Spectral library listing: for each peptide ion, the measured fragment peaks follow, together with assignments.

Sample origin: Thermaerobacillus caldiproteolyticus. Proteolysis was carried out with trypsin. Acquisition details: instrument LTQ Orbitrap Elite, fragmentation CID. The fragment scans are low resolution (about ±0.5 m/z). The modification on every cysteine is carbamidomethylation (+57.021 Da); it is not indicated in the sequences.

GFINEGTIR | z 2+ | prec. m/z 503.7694
175.18 7 y_1
177.09 16 a_2
185.07 10
203.04 12
205.09 12 b_2
213.10 14
228.05 5
231.08 7
244.04 10
273.17 6
281.01 5
288.23 8 y_2
314.24 6
318.13 14 b_3
357.16 8
389.20 11 y_3
393.09 7
397.75 6
401.75 36 y_7 2+
402.43 4
409.33 10
415.14 6 b_4-NH3
432.23 6 b_4
446.29 51 y_4
447.19 8 y_4 isotope
452.24 6
475.30 4 y_8 2+
481.44 4
486.30 28
488.36 5
492.01 5
493.93 9
494.96 100 precursor-H2O 2+
517.28 4
523.31 9
544.24 8 b_5-NH3
561.25 18 b_5
562.43 5 b_5 isotope
575.32 22 y_5
576.36 6 y_5 isotope
580.29 36
581.34 8
617.35 5
618.24 6 b_6
648.46 8
649.39 8
664.48 4
689.39 82 y_6
690.40 26 y_6 isotope
693.47 11
762.52 8
763.53 5
764.39 21
765.43 5
777.44 60
792.39 5
793.47 12
794.47 53
795.49 16
802.49 38 y_7
803.50 13 y_7 isotope
815.66 4
832.47 5 b_8
876.51 14
Probability: 99%

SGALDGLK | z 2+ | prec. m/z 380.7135
117.09 2 a_2
129.95 1
144.98 18 b_2
147.07 5 y_1
157.24 2
171.06 8
172.99 2
210.14 1
213.10 1
216.01 13 b_3
217.02 1
256.04 2
260.18 4 y_2
267.16 2
274.06 3
287.63 3
288.36 1
301.14 3 a_4
308.63 3
310.12 2
317.21 8 y_3
323.40 2
329.09 5 b_4
330.80 7
337.42 3
341.17 2
345.09 2
351.17 2
352.21 2
353.43 3
358.12 2
362.08 2
362.87 38
364.18 3
369.12 3
370.36 2
371.08 5
371.75 100 precursor-H2O 2+
372.47 12 precursor-NH3 2+
374.25 8
430.91 1
432.27 17 y_4
433.33 5 y_4 isotope
444.23 4 b_5
445.37 1 b_5 isotope
449.87 2
483.24 1
487.28 11
488.29 3
504.28 2
505.95 2
514.88 4
545.37 32 y_5
546.35 9 y_5 isotope
547.26 2
575.28 2
588.39 8
589.41 3
596.36 2 b_7-H2O
614.31 4 b_7
616.40 33 y_6
617.35 9 y_6 isotope
673.41 8 y_7
674.35 3 y_7 isotope
Probability: 99%

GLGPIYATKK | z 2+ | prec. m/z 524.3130
171.09 3 b_2
183.27 2
217.01 3
228.27 2 b_3
244.26 4
255.14 3
275.36 2 y_2
367.31 3
368.21 2
376.42 3 y_3
393.26 3
395.36 3
402.24 3
403.22 3
410.80 26 y_7 2+
411.42 4
417.29 2
418.26 3
425.25 5
430.52 6
438.52 3
439.31 100 y_8 2+
439.91 14
440.62 2
447.29 8 y_4
448.22 2 y_4 isotope
474.53 2
479.53 3
481.27 4
491.29 3
492.52 4
496.10 8 y_9 2+
501.13 2
502.01 9
505.17 5
506.15 13
507.05 46
508.10 3
514.65 47
515.46 10
516.22 7
573.41 5
601.60 2
610.40 19 y_5
611.41 6 y_5 isotope
621.43 3
627.20 3
635.41 3
723.53 4 y_6
731.65 3
769.48 3
770.48 5
771.57 3
801.42 3
802.47 7 y_7-H2O
803.53 6
804.44 2
820.55 11 y_7
821.68 6 y_7 isotope
830.61 3
843.68 2
877.57 24 y_8
878.57 12 y_8 isotope
901.81 3
Probability: 99%